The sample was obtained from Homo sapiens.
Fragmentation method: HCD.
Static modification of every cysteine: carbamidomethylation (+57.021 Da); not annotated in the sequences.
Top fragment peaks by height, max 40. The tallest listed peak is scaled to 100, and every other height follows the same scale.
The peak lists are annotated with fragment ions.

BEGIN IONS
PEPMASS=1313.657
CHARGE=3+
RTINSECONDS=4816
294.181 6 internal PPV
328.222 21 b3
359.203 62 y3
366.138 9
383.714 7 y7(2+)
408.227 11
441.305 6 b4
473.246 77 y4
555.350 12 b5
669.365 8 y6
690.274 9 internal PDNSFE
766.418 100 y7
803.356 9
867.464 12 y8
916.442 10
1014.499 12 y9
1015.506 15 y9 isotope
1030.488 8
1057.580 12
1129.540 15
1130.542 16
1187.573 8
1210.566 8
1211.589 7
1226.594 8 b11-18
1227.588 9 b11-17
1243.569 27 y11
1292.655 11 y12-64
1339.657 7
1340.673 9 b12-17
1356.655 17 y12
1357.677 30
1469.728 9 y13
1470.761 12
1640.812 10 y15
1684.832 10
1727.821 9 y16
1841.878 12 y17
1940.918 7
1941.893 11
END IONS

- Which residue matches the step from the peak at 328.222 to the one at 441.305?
  The gap amounts to 113.083; the matching residue is leucine or isoleucine (L/I) at residue mass 113.084.

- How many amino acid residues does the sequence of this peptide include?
  36 amino acid residues.

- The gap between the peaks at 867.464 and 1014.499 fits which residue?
  The spacing of 147.035 matches methionine (M) with oxidation, whose residue mass is 147.035.

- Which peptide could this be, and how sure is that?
  TLILNPDNSFEILVDQSVVNSGNLLNDM[+15.9949]TPPVNPSR, very likely, 90%

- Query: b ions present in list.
  b3, b4 and b5.

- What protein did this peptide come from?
  Calnexin (CANX, P27824), residues 239 to 274.

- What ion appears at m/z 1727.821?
  At m/z 1727.821 the ion is y16, which denotes the last 16 residues (SGNLLNDMTPPVNPSR), charge 1+.